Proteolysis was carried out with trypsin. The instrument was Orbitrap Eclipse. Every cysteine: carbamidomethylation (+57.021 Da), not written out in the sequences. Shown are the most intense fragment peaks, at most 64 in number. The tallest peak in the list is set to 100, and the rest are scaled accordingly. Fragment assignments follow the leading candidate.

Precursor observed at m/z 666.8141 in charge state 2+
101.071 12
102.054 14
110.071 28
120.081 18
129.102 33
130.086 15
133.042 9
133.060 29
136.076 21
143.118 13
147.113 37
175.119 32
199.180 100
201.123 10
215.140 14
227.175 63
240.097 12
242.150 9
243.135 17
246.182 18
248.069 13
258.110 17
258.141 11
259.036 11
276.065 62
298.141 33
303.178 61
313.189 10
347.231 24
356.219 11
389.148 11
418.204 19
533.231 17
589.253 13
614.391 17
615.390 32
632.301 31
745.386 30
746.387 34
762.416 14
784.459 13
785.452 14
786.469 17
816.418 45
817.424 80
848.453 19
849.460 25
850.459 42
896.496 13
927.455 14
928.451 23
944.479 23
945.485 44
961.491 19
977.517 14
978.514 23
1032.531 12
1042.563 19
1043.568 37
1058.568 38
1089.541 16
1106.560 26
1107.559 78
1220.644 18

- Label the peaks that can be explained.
  101.071 -> imm Q, 133.042 -> imm C(cam), 175.119 -> y1, 248.069 -> a2, 276.065 -> b2, 303.178 -> y2, 313.189 -> int. LQA, 389.148 -> b3, 418.204 -> y3, 533.231 -> y4, 632.301 -> y5, 745.386 -> y6, 816.418 -> y7, 927.455 -> y8-17, 944.479 -> y8

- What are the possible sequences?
  DCLQALVDDQR
Conf.: high
Probable co-eluting peptide: ILEQSM[Oxidation]GPITVK (2+, m/z 666.37): 147.113 -> y1, 227.175 -> b2, 246.182 -> y2, 347.231 -> y3, 356.219 -> b3, 614.391 -> y6, 848.453 -> y8